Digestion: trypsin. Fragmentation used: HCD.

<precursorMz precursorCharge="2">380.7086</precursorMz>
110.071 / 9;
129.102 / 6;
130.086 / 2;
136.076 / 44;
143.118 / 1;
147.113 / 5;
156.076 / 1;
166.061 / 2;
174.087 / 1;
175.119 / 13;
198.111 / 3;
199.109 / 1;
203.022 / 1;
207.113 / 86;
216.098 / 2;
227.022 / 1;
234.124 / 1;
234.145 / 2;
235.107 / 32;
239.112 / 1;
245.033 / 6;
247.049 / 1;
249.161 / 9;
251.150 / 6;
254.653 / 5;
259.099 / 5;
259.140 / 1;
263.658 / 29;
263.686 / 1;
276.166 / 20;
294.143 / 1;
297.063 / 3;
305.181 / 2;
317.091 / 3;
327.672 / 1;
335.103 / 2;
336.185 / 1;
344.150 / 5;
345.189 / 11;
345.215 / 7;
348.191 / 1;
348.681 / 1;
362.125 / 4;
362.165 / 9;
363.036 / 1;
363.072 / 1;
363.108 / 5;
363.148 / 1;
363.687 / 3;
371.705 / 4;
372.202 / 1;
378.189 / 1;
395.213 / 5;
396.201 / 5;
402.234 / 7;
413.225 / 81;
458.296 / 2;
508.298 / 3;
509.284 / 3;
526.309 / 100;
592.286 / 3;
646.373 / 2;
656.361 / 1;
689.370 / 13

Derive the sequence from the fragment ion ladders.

Taking the precursor at m/z 380.7086 with its charge of 2+, we get a neutral mass of 759.403 Da.

Start at 19.018 (water plus a proton) and follow the y series from the C-terminus:
y1 175.119: +156.101 = R
y2 276.166: +101.047 = T
y3 413.225: +137.059 = H
y4 526.309: +113.084 = L/I
y5 689.370: +163.061 = Y
The last y ion falls 71.04 short of MH+, which corresponds to A

b series, N-terminal residue first, counted from a proton (1.007):
b2 235.107: +234.100 = a gap that may be A + Y, or F + S, or H + P (this step gives no order)
b3 348.191: +113.084 = L/I
MH+ - H2O - last b ion: 394.21 = an unassigned stretch

Assigned peptide AYIHTR, theoretical mass 759.403 Da. These steps cannot tell L from I.

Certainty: 98%
Labelled peaks: imm. H 110.071; imm. Y 136.076; y1 175.119; a2 207.113; b4-H2O(2+) 234.124; b2 235.107; internal HT 239.112; internal IH 251.150; y4-H2O(2+) 254.653; y2-NH3 259.140; y4(2+) 263.658; y2 276.166; y5-H2O(2+) 336.185; y5(2+) 345.189; b3 348.191; precursor-H2O(2+) 371.705; y3-H2O 395.213; y3-NH3 396.201; y3 413.225; y4-H2O 508.298; y4-NH3 509.284; y4 526.309; y5 689.370